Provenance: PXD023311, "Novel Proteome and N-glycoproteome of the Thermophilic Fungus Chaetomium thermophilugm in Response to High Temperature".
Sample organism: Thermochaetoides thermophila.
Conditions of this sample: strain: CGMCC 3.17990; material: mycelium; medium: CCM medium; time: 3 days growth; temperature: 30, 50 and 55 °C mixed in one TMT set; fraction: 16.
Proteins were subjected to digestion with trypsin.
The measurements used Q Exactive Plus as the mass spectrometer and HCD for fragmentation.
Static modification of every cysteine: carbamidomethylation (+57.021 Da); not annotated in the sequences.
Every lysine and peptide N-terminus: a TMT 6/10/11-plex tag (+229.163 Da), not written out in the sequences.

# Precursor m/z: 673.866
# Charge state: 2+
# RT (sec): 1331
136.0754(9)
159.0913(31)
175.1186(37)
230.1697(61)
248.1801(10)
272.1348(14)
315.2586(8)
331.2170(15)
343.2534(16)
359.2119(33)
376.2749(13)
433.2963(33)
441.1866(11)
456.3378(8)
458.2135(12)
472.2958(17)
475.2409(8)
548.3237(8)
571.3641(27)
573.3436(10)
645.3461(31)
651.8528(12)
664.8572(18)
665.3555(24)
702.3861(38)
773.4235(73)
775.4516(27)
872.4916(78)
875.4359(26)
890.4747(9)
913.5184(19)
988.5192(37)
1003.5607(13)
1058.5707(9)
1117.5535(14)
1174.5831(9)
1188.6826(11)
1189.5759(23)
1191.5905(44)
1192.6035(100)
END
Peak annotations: y1 +R at 175.12, y3 +WN at 475.24, y5 +AV at 645.35, y7 +TE at 875.44, y8 +L at 988.52, b1 +E at 359.21, b2 +L at 472.30, b3 +T at 573.34, b4 +E at 702.39, b5 +A at 773.42, b6 +V at 872.49, b7 +W at 1058.57, y2-NH3 at 272.13, y3-NH3 at 458.21, a1 at 331.22, precursor-H2O^2 at 664.86, precursor-NH3^2 at 665.36, imm. W at 159.09, whole tag at 230.17
Interpretation: ELTEAVWNR
Probability: 99%
Other candidates: -
Modifications: only the fixed ones
Molecular formula: C57[13C]4H96N15[15N]O18
Theoretical neutral mass: 1345.7193 Da
From protein: Uncharacterized protein (CTHT_0054110, G0SBM5)
Residues: 321-329
Taxon: Chaetomium thermophilum
Neutral mass: 1345.717 Da
Further peaks fit a co-eluting peptide: LLDGAVDGK (2+), giving y1 at 376.27, y2 at 433.30, b2 at 456.34, y3 at 548.32, b3 at 571.36, y6 at 775.45, y7 at 890.47, b7 at 913.52, y8 at 1003.56